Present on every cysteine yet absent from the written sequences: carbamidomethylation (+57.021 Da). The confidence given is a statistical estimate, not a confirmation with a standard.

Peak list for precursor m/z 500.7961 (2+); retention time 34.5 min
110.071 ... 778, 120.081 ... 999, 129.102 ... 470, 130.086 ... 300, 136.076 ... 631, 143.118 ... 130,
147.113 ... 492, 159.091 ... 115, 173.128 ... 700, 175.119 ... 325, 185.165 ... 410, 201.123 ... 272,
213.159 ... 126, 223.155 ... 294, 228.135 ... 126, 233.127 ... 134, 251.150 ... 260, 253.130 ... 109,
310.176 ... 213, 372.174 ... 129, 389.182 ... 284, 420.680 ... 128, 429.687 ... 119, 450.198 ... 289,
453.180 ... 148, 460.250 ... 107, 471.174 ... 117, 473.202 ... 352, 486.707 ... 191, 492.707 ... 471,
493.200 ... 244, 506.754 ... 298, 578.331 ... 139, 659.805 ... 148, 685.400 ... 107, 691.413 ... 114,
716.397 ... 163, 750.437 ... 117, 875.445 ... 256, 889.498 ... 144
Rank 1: HLLDVLYK
Estimated probability: 99%
Alternatives: n/a
Precursor error: +2.3 ppm; Matched intensity: 35%; Cleavages seen: 4 of 7; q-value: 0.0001; Neutral mass: 999.578 Da
Fragment annotation: {"110.071": "immonium H", "129.102": "y1-H2O+", "130.086": "y1-NH3+", "136.076": "immonium Y", "147.113": "y1+", "223.155": "a2+", "251.150": "b2+", "310.176": "y2+", "578.331": "b5+", "691.413": "b6+", "750.437": "y6+"}

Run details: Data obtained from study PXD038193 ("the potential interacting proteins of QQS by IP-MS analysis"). Sample source (organism): Arabidopsis thaliana. Digestion enzyme: trypsin. Mass spectrometer LTQ, fragmentation HCD.